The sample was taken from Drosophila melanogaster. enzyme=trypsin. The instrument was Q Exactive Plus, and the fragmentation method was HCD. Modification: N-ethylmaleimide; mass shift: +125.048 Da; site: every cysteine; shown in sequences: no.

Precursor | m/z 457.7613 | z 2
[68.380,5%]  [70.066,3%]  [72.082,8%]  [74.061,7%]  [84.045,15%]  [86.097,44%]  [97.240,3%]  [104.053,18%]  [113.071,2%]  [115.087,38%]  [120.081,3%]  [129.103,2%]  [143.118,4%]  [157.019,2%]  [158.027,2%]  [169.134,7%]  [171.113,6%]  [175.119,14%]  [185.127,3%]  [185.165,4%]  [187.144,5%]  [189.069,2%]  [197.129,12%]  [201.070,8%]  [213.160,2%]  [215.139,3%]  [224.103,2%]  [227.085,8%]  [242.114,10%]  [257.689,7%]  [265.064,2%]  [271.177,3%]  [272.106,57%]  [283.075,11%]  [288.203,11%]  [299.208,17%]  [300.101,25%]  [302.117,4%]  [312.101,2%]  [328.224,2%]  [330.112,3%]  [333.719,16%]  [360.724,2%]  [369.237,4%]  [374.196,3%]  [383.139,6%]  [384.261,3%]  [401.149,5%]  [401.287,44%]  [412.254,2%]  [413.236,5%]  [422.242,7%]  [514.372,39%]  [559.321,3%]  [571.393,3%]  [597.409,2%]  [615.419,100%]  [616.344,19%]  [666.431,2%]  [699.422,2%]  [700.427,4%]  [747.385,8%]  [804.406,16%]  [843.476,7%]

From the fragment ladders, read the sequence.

Neutral mass 913.508 Da (precursor m/z 457.7613, 2+).

y ladder, starting at 19.018 for water plus a proton, read from the C-terminus:
y1 175.119: +156.101 = R
y2 288.203: +113.084 = L/I
y3 401.287: +113.084 = L/I
y4 514.372: +113.085 = L/I
y5 615.419: +101.047 = T
y6 843.476: +228.057 = C(+125.05)
Remainder from the last y ion to MH+: 71.04 = A

The b ladder begins at 1.007 (a proton) and is read from the N-terminus:
b2 300.101: +299.094 = a gap that fits A + C(+125.05) (order open)
b3 401.149: +101.048 = T

Sequence matched: ACTILLR (theoretical mass 913.506 Da). The mass differences alone cannot distinguish L from I.

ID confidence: 0.99
Interpreted peaks:
- imm. T, 74.061
- imm. L/I, 86.097
- y1, 175.119
- internal TI-CO, 187.144
- internal TI-H2O, 197.129
- internal TI, 215.139
- y4++, 257.689
- y2-NH3, 271.177
- a2, 272.106
- y2, 288.203
- y5-H2O++, 299.208
- b2, 300.101
- internal CT-CO, 302.117
- internal CT-H2O, 312.101
- internal TIL, 328.224
- internal CT, 330.112
- b3-H2O, 383.139
- y3-NH3, 384.261
- b3, 401.149
- y3, 401.287
- y6-H2O++, 413.236
- y6++, 422.242
- y4, 514.372
- y5-H2O, 597.409
- y5, 615.419
- y6, 843.476